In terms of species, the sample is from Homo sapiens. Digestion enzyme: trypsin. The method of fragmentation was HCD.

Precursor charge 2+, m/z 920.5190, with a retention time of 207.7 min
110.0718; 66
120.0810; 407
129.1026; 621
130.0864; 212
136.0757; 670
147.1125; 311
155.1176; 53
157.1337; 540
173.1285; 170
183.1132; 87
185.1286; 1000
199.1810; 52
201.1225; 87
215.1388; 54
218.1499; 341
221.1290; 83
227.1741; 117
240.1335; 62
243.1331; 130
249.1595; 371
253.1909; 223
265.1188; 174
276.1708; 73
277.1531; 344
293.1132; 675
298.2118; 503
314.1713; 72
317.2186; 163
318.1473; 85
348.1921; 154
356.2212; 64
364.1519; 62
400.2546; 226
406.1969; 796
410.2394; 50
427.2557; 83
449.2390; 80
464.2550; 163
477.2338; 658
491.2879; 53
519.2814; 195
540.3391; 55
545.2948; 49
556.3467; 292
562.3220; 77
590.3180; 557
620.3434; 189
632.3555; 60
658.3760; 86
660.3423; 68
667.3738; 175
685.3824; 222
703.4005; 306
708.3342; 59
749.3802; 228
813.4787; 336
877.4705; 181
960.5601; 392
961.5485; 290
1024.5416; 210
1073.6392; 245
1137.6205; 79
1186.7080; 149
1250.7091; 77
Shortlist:
- IAIYELLFKEGVM[Oxidation]VAK - secure, 99%
Mods: oxidation on M13
Molecular formula: C87H142N18O23S
Calculated monoisotopic mass: 1839.0216 Da
Error: +1.0 ppm
Intensity explained: 82%
Measured neutral mass: 1839.023 Da
Order not fixed by the main ion series: I1-A2, Y4-E5, G11-V12
Explained peaks:
110.0718; 66 <?>
120.0810; 407 <imm F>
129.1026; 621 <y1-H2O>
130.0864; 212 <y1-NH3>
136.0757; 670 <imm Y>
147.1125; 311 <y1>
155.1176; 53 <?>
157.1337; 540 <a2>
173.1285; 170 <?>
183.1132; 87 <?>
185.1286; 1000 <b2>
199.1810; 52 <internal-LL-CO>
201.1225; 87 <y2-NH3>
215.1388; 54 <internal-EL-CO>
218.1499; 341 <y2>
221.1290; 83 <?>
227.1741; 117 <internal-LL>
240.1335; 62 <?>
243.1331; 130 <internal-EL>
249.1595; 371 <internal-IY-CO>
253.1909; 223 <?>
265.1188; 174 <internal-YE-CO>
276.1708; 73 <internal-FK>
277.1531; 344 <internal-IY>
293.1132; 675 <internal-YE>
298.2118; 503 <b3>
314.1713; 72 <?>
317.2186; 163 <y3>
318.1473; 85 <internal-M[Oxidation]VA>
348.1921; 154 <internal-AIY>
356.2212; 64 <?>
364.1519; 62 <?>
400.2546; 226 <y4-CH4SO>
406.1969; 796 <internal-IYE>
410.2394; 50 <?>
427.2557; 83 <?>
449.2390; 80 <?>
464.2550; 163 <y4>
477.2338; 658 <internal-AIYE>
491.2879; 53 <?>
519.2814; 195 <internal-IYEL>
540.3391; 55 <?>
545.2948; 49 <?>
556.3467; 292 <y6-CH4SO>
562.3220; 77 <a5>
590.3180; 557 <b5>
620.3434; 189 <y6>
632.3555; 60 <?>
658.3760; 86 <?>
660.3423; 68 <?>
667.3738; 175 <?>
685.3824; 222 <b6-H2O>
703.4005; 306 <b6>
708.3342; 59 <?>
749.3802; 228 <y7>
813.4787; 336 <y8-CH4SO>
877.4705; 181 <y8>
960.5601; 392 <?>
961.5485; 290 <?>
1024.5416; 210 <y9>
1073.6392; 245 <b9-H2O>
1137.6205; 79 <y10>
1186.7080; 149 <?>
1250.7091; 77 <y11>